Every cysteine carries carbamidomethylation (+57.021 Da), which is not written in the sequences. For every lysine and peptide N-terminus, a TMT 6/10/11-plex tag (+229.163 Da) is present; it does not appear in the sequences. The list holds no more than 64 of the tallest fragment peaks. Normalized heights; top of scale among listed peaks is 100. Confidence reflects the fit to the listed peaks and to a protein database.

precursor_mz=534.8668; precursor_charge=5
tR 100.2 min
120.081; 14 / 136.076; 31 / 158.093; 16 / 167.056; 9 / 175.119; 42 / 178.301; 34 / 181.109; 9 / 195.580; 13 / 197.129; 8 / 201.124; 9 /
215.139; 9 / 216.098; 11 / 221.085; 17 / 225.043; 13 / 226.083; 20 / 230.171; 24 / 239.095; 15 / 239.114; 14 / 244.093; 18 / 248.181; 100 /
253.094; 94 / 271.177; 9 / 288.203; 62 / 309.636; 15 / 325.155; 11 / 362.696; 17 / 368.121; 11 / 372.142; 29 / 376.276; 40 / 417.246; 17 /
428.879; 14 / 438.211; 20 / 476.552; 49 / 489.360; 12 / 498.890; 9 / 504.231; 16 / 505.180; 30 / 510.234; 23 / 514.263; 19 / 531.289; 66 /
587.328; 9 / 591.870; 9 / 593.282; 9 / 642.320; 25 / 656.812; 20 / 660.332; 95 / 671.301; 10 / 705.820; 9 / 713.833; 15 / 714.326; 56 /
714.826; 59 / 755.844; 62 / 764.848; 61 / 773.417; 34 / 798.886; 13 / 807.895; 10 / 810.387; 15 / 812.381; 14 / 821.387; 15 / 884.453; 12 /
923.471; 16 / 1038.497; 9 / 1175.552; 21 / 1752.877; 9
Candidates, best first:
1. HN(+0.98)HDLSSYQDTIQQLENELR: 0.80
2. HNHDLSSYQ(+0.98)DTIQQLENELR: 0.10
Localization is not certain.
Species: Mus musculus
Peak identities under the best match:
120.081; 14 unassigned / 136.076; 31 imm(Y) / 158.093; 16 y1-NH3 / 167.056; 9 unassigned / 175.119; 42 y1 / 178.301; 34 unassigned / 181.109; 9 unassigned / 195.580; 13 unassigned / 197.129; 8 int(TI-H2O) / 201.124; 9 int(LS) /
215.139; 9 int(TI) / 216.098; 11 int(QD-CO) / 221.085; 17 unassigned / 225.043; 13 unassigned / 226.083; 20 unassigned / 230.171; 24 whole tag / 239.095; 15 unassigned / 239.114; 14 unassigned / 244.093; 18 int(QD) / 248.181; 100 unassigned /
253.094; 94 int(N(+0.98)H) / 271.177; 9 y2-NH3 / 288.203; 62 y2 / 309.636; 15 unassigned / 325.155; 11 unassigned / 362.696; 17 unassigned / 368.121; 11 int(N(+0.98)HD) / 372.142; 29 unassigned / 376.276; 40 unassigned / 417.246; 17 y3 /
428.879; 14 unassigned / 438.211; 20 b9^3 / 476.552; 49 b10^3 / 489.360; 12 unassigned / 498.890; 9 unassigned / 504.231; 16 unassigned / 505.180; 30 unassigned / 510.234; 23 b11^3 / 514.263; 19 y4-NH3 / 531.289; 66 y4 /
587.328; 9 unassigned / 591.870; 9 unassigned / 593.282; 9 unassigned / 642.320; 25 y5-H2O / 656.812; 20 b9^2 / 660.332; 95 y5 / 671.301; 10 unassigned / 705.820; 9 unassigned / 713.833; 15 unassigned / 714.326; 56 b10^2 /
714.826; 59 b10^2 iso1 / 755.844; 62 b11-H2O^2 / 764.848; 61 b11^2 / 773.417; 34 y6 / 798.886; 13 unassigned / 807.895; 10 unassigned / 810.387; 15 unassigned / 812.381; 14 b12-H2O^2 / 821.387; 15 b12^2 / 884.453; 12 y7-NH3 /
923.471; 16 unassigned / 1038.497; 9 unassigned / 1175.552; 21 unassigned / 1752.877; 9 unassigned

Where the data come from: Sample from Mus musculus. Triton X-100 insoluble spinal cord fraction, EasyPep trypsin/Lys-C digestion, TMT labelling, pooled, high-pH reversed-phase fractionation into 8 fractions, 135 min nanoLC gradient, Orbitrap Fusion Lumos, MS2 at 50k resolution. Recorded for this sample: material: spinal cord, Triton X-100 insoluble fraction; extract: 0.5% Triton X-100 insoluble fraction. The digest was prepared with trypsin. Data acquired on Orbitrap Fusion Lumos.